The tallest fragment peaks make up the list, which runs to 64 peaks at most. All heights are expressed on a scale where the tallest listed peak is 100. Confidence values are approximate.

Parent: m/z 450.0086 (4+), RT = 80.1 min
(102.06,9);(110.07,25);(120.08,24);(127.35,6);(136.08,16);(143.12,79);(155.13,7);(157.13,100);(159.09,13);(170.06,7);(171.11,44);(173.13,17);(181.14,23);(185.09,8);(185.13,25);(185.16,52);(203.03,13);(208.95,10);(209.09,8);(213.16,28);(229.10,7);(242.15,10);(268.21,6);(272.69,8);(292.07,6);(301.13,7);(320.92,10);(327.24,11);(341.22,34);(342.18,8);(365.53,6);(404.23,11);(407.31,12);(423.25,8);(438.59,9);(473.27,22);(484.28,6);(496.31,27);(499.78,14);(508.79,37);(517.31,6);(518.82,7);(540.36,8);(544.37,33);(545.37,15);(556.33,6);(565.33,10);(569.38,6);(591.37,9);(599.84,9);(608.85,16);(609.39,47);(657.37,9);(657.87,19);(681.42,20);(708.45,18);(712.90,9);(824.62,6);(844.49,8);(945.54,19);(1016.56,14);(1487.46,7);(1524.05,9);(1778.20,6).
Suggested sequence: AIGIEPSLATYHHIIR[+6.0201]
Est. probability: 99%
Other possibilities: none close
PTMs: a heavy SILAC label on R16; Molecular formula: C76[13C]6H131N23O22; Calculated mass: 1796.0040 Da; Precursor mass error: +0.7 ppm; Matched intensity: 59%; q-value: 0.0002; From protein: Small ribosomal subunit protein mS39 (PTCD3, Q96EY7); Protein's organism: Homo sapiens; Observed mass: 1796.005 Da
What each peak is: 102.06 -> imm. E, 110.07 -> imm. H, 136.08 -> imm. Y, 143.12 -> internal IG-CO, 157.13 -> a2+, 171.11 -> internal IG, 181.14 -> y1+, 185.09 -> internal PS, 185.13 -> b2+, 242.15 -> b3+, 272.69 -> y4++, 301.13 -> internal YH, 341.22 -> y5++, 407.31 -> y3+, 438.59 -> y11+++, 473.27 -> y7++, 484.28 -> b5+, 499.78 -> y8-H2O++, 508.79 -> y8++, 544.37 -> y4+, 556.33 -> y9-H2O++, 565.33 -> y9++, 599.84 -> y10-H2O++, 608.85 -> y10++, 657.37 -> y11++, 681.42 -> y5+, 712.90 -> y12-H2O++, 844.49 -> y6+, 945.54 -> y7+, 1016.56 -> y8+

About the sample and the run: The sample analysed here came from Homo sapiens. Quantitative proteomic characterization of stomach (gastric) cancer cell lines using a SILAC-labelled reference proteome as an internal standard. Several gastric cancer cell lines (SNU-1, SNU-5, SNU-16, MKN-45, MKN-74) were analysed with replicates and peptide fractionation. Sample details: strain: SNU-1; material: cells; health: stomach cancer; fraction: fraction 7. The digestion used trypsin. Spectra were acquired by HCD fragmentation; the instrument was Q Exactive.